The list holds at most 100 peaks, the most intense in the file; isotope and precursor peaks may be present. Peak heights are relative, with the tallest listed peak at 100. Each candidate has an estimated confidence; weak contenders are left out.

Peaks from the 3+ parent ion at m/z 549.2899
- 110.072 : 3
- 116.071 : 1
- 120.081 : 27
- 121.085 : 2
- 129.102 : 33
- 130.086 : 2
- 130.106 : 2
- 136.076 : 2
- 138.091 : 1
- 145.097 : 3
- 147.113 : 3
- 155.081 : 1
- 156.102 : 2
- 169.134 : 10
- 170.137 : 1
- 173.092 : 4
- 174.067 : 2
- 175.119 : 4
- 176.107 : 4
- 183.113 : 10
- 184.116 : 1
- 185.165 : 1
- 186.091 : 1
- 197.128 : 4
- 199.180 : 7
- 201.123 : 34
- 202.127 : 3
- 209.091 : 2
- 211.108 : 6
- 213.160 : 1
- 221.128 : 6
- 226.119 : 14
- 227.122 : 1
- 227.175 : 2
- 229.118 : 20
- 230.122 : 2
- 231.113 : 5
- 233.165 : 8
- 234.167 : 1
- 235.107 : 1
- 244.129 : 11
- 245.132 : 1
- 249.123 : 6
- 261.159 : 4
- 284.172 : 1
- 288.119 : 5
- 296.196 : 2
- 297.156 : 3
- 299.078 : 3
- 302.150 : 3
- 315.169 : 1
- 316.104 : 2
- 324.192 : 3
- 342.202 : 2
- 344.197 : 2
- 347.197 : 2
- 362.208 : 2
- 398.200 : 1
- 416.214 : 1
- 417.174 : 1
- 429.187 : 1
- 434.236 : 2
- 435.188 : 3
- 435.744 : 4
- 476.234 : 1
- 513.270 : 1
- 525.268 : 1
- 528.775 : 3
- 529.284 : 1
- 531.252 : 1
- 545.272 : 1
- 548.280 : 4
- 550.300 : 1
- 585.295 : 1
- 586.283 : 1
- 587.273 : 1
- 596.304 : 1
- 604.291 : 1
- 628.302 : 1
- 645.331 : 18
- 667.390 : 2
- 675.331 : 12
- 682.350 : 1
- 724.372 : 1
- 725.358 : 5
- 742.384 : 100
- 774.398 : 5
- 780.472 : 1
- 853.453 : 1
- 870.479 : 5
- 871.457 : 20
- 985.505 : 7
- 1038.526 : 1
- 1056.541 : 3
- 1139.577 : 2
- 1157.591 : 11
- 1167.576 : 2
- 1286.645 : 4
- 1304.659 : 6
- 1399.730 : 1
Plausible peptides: {"EVIFTADKPPNSATR": "confident"}
Modifications: none; Elemental formula: C72H116N20O24; Mass error: +0.4 ppm; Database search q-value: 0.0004; Order taken from the database: E1-V2, P10-N11, S12-T14
Fragment assignments:
120.081	imm(F)
121.085	imm(F) isotope
145.097	int(TA-CO)
155.081	int(TA-H2O)
173.092	int(TA)
175.119	y1
185.165	int(VI-CO)
201.123	a2
202.127	a2 isotope
211.108	b2-H2O
213.160	int(VI)
221.128	int(FT-CO)
229.118	b2
230.122	b2 isotope
231.113	int(FT-H2O)
233.165	int(IF-CO)
234.167	int(IF-CO) isotope
244.129	int(DK)
245.132	int(DK) isotope
249.123	int(FT)
261.159	int(IF)
288.119	int(TAD)
315.169	int(ADK)
324.192	b3-H2O
342.202	b3
344.197	int(IFT-H2O)
362.208	int(IFT)
416.214	int(TADK)
434.236	y4
435.188	int(FTAD)
435.744	y8^2
528.775	y10^2
531.252	y5-NH3
628.302	y6-NH3
645.331	y6
724.372	y7-H2O
725.358	y7-NH3
742.384	y7
853.453	y8-NH3
870.479	y8
985.505	y9
1038.526	y10-H2O
1056.541	y10
1139.577	y11-H2O
1157.591	y11
1286.645	y12-H2O
1304.659	y12
1399.730	y13-H2O

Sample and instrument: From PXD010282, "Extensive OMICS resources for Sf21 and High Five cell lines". Organisms in this study: Spodoptera frugiperda and Trichoplusia ni. Experimental condition: strain: Sf21; material: cells; extract: tryptic peptides, high pH reversed-phase prefractionated; method: MaxQuant Andromeda peak list, HCD FTMS. Cleaved with trypsin. Fragment peaks have been charge-reduced to 1+ wherever their charge could be determined.